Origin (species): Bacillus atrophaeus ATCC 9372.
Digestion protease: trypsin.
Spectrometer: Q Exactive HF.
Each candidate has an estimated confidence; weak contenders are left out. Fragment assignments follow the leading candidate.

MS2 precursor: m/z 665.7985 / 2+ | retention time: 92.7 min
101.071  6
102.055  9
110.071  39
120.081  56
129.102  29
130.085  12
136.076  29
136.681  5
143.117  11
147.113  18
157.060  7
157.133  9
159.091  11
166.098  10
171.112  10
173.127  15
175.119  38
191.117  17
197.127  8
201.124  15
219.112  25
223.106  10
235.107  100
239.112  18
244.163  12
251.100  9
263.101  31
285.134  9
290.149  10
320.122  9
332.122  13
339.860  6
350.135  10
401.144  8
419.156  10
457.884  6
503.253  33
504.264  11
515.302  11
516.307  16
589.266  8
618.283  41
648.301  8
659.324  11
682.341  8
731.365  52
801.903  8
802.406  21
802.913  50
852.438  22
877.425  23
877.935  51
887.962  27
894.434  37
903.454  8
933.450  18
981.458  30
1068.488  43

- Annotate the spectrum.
  y1 +R (175.12), y4 +AQE (503.25), y5 +D (618.28), y6 +L (731.37), y7 +Y (894.43), y8 +S (981.46), y9 +S (1068.49), b2 +DF (263.10), b3 +S (350.14), b3-H2O (332.12), b4-H2O (419.16), a2 (235.11), int. SY-CO (223.11), int. SY (251.10), imm Q (101.07), imm E (102.06), imm F (120.08), imm Y (136.08)

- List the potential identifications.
  DFSSYLDAQER
Confidence: 0.99

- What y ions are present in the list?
  y1, y4, y5, y6, y7, y8 and y9.

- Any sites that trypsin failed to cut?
  Zero.

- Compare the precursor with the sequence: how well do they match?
  Using the theoretical m/z of 665.7991, one obtains an error of -0.9 ppm.